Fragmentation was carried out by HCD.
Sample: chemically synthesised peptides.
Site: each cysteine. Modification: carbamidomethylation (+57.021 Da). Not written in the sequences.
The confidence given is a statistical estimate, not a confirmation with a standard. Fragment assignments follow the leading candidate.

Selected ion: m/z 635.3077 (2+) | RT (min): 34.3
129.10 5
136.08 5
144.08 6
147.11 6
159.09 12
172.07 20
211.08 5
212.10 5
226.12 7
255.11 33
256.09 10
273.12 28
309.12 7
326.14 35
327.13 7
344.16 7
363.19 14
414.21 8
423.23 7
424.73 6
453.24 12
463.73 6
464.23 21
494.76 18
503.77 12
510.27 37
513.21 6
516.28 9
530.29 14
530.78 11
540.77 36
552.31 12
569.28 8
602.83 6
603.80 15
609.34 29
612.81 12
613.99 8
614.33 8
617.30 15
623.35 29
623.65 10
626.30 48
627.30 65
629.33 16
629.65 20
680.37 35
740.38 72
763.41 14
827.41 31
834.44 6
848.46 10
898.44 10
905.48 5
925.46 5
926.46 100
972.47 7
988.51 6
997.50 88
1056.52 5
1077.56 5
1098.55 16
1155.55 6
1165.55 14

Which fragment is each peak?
{"y1": 147.11, "y3": 363.19, "y4": 464.23, "y5": 627.30, "y6": 740.38, "y7": 926.46, "y7²⁺": 463.73, "y8": 997.50, "y9": 1098.55, "b2": 172.07, "b3": 273.12, "b4": 344.16, "y1-H2O": 129.10, "y9-H2O²⁺": 540.77, "y10-H2O²⁺": 569.28, "b3-H2O": 255.11, "b3-NH3": 256.09, "b4-H2O": 326.14, "b4-NH3": 327.13, "b5-NH3": 513.21, "a2": 144.08, "parent-H2O²⁺": 626.30, "imm Y": 136.08, "imm W": 159.09}

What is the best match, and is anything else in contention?
1) NGTAWIYTSEK - 99%

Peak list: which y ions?
y1, y3, y4, y5, y6, y7, y8 and y9.

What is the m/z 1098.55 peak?
m/z 1098.55 is y9: the last 9 residues (TAWIYTSEK), charge 1+.

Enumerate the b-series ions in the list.
b2, b3 and b4.